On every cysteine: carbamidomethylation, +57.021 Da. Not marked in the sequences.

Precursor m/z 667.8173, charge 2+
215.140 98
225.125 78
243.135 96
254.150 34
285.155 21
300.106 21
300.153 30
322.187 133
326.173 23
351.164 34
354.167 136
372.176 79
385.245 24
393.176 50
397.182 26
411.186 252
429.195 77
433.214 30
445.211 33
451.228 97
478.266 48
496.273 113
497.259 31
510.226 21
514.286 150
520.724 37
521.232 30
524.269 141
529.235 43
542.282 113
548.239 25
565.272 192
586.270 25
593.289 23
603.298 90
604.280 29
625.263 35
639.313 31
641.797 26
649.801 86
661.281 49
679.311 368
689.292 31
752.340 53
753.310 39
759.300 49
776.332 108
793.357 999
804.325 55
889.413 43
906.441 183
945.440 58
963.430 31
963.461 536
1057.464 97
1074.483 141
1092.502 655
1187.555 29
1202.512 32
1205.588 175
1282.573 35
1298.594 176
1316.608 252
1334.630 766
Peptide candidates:
1) ELEGLNNNEFR (prob. 0.99)
Modified residues: none | Precursor mass error: -4.6 ppm | Share of listed intensity explained: 75% | Backbone bonds with an ion: 9 of 10 | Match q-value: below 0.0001 | Protein match: Peptidase M43 pregnancy-associated plasma-A domain-containing protein (Amuc_1119, B2UR60) | Location: 342-352 | Taxon: Akkermansia muciniphila | Measured neutral mass: 1333.620 Da | Residues the ladder does not order: F10-R11
Peak assignments: 322.187 = y2; 451.228 = y3; 565.272 = y4; 679.311 = y5; 793.357 = y6; 397.182 = y6 2+; 906.441 = y7; 963.461 = y8; 1092.502 = y9; 1205.588 = y10; 603.298 = y10 2+; 243.135 = b2; 372.176 = b3; 429.195 = b4; 542.282 = b5; 433.214 = y3-H2O; 776.332 = y6-NH3; 889.413 = y7-NH3; 445.211 = y7-NH3 2+; 225.125 = b2-H2O; 354.167 = b3-H2O; 411.186 = b4-H2O; 524.269 = b5-H2O; 215.140 = a2; 514.286 = a5; 1334.630 = parent; 285.155 = GLN internal; 300.153 = LEG internal

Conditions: Sample organism: Akkermansia muciniphila ATCC BAA-835. Cleavage enzyme: trypsin. Mass spectrometer used: timsTOF Pro.